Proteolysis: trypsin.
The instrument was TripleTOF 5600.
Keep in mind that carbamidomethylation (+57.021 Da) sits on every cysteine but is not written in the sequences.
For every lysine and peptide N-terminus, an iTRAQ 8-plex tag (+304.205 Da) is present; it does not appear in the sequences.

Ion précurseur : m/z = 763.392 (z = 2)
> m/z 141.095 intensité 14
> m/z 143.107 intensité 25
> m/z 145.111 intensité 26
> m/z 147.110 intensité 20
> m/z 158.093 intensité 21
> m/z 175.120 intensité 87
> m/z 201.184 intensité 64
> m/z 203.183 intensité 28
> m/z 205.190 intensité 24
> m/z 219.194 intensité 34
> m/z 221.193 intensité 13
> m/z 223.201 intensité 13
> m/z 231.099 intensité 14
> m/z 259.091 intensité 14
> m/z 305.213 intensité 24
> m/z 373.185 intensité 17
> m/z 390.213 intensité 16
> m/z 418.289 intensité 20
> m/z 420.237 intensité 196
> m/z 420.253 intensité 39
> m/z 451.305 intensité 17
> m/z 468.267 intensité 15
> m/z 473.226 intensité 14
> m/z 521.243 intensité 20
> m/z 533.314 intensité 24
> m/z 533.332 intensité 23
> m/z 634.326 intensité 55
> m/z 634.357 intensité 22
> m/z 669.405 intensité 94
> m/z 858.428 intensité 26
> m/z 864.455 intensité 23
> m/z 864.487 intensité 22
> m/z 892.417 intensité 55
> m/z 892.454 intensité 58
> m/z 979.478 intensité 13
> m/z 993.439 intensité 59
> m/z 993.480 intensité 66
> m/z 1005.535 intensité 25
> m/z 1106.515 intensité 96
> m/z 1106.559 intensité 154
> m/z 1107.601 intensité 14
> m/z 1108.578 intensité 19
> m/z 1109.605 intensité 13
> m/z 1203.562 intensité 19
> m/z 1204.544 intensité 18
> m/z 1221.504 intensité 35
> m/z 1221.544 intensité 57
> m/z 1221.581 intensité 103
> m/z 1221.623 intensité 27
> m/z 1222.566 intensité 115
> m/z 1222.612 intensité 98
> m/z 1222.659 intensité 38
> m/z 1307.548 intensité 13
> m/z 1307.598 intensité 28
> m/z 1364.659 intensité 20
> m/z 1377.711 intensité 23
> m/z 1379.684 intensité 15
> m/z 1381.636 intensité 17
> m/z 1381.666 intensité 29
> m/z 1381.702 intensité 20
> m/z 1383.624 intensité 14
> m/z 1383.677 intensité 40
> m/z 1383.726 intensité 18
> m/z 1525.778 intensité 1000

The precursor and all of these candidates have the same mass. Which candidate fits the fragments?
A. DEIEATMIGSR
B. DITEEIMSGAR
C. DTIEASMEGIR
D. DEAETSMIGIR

Best fit: B

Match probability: 0.99
Annotated peaks: 158.093 y(1)-NH3, 175.120 y(1), 305.213 intact tag, 373.185 y(4)-NH3, 390.213 y(4), 420.237 b(1), 473.226 int. ITEE, 521.243 y(5), 533.332 b(2), 634.326 y(6), 864.455 a(5), 892.417 y(8), 892.454 b(5), 993.480 y(9), 1005.535 b(6), 1106.559 y(10), 1525.778 p